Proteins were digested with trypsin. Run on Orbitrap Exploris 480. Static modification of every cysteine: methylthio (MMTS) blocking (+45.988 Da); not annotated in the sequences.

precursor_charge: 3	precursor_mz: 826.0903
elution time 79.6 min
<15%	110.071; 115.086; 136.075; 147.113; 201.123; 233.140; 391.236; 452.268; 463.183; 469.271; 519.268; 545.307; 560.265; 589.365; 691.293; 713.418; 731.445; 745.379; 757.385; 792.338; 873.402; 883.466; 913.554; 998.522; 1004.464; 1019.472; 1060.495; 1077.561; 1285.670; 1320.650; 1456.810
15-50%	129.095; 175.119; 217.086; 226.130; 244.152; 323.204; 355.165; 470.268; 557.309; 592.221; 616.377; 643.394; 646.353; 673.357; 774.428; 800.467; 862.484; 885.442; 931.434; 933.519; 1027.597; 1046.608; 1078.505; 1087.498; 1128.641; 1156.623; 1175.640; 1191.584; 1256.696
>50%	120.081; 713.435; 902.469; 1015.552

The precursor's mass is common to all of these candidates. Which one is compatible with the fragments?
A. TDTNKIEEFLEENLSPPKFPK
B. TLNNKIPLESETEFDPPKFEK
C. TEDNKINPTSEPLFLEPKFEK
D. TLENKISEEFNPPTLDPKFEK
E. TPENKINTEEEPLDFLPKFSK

Candidate A: TDTNKIEEFLEENLSPPKFPK. How many b and y ions does each candidate match? 17 for A, 2 for B, 1 for C, 3 for D and 1 for E.

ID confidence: secure, 99%
Fragment assignments:
ion	m/z
y6	713.435
y15^2	902.469
Imm-F	120.081
y7	800.467
b9	1078.505
b8	931.434
b10	1191.584
y5	616.377
b6	673.357
b2	217.086
y9	1027.597
y10	1156.623
y11	1285.670
y3	391.236
b9-H2O	1060.495
y1	147.113
y8	913.554
b11	1320.650
b15-H2O^2	873.402
b5	560.265
Further peaks fit a co-eluting peptide: YSPQEIAMATVTALR (2+, m/z 825.93): y1 175.119, y7 731.445, y8 862.484, y9 933.519, y10 1046.608, y11 1175.640